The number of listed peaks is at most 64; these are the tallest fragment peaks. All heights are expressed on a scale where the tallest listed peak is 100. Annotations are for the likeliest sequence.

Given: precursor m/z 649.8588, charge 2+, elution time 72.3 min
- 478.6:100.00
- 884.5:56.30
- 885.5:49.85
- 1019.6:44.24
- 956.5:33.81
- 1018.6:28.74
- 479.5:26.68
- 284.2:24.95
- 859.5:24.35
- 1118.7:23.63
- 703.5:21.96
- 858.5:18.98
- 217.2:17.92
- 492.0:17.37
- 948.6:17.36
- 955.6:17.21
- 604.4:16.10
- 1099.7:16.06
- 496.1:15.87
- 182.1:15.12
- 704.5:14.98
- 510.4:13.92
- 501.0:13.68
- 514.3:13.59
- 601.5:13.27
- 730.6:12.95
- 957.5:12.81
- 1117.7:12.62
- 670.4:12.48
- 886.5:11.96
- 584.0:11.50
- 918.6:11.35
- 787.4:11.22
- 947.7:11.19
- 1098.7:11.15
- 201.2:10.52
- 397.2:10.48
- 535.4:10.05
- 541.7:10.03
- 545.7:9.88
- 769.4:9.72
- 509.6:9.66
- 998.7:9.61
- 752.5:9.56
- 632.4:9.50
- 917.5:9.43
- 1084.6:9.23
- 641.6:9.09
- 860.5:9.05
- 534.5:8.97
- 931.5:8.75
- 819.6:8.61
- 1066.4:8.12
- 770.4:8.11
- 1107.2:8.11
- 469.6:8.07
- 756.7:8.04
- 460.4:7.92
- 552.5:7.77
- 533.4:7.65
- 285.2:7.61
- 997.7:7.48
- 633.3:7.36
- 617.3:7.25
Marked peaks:
182.1 → y1+ +Y
787.4 → y7+
884.5 → y8+ +P
997.7 → y9+ +L
1098.7 → y10+ +T
201.2 → b2+ +VT
819.6 → b8+
947.7 → b9+ +Q
1018.6 → b10+ +A
1117.7 → b11+ +V
284.2 → b3-H2O+
397.2 → b4-H2O+
1099.7 → b11-H2O+
Best hit: VTTLPGHIQAVY
ID confidence: secure, 99%
Lower-ranked matches: none close
Chemical formula: C60H95N15O17 | Share of listed intensity explained: 22% | Bonds covered: 8 of 11 | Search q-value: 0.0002 | Protein: AP-3 complex subunit delta-1 (AP3D1, O14617) | Species: Homo sapiens | Neutral mass: 1297.703 Da | Cleavage: one end was not made by the enzyme

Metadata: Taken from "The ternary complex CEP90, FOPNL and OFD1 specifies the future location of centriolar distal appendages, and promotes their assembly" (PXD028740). Origin (species): Homo sapiens. Experimental condition: strain: HEK293 Flp-In T-REx; material: centrosome-nucleus complexes; extract: streptavidin pull-down (BioID). Protein digestion was performed with trypsin. The fragmentation method was CID, and the measurements were made on Orbitrap Fusion. The fragment scans are low resolution (about ±0.5 m/z).